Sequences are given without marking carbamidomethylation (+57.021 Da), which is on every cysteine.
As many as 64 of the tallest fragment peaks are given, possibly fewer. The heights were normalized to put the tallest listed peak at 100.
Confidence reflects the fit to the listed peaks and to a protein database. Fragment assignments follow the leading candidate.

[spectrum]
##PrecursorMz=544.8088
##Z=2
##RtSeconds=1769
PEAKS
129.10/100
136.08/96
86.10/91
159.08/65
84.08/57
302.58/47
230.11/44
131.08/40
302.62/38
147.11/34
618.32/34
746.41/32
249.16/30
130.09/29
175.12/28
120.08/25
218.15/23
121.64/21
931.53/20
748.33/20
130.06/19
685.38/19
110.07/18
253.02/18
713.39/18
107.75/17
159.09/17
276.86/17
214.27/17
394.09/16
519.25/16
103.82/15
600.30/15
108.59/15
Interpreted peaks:
147.11,y1
218.15,y2
519.25,y4
618.32,y5
746.41,y6
159.08,b2
230.11,b3
685.38,b7
129.10,y1-18
130.09,y1-17
600.30,y5-18
131.08,a2
84.08,K-17 immonium
86.10,L/I immonium
159.09,W immonium
Candidate peptides:
#1 SAALKVDWAK	0.99
Modified residues: none; Chemical formula: C50H81N13O14; Error: +0.4 ppm; Explained intensity: 55%; Backbone bonds with an ion: 8 of 9; Source protein: ATP synthase subunit d, mitochondrial (ASPBRDRAFT_46373, A0A1L9UBK4); Position in protein: 5-14; Taxon: Aspergillus brasiliensis

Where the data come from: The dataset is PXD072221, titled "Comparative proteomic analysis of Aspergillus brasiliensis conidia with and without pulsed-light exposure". Species: Aspergillus brasiliensis CBS 101740. Conditions of this sample: strain: CBS 101740; material: conidia; treatment: untreated control; dose: 0 J/cm2. The protease here was trypsin. The mass spectrometer was Q Exactive HF.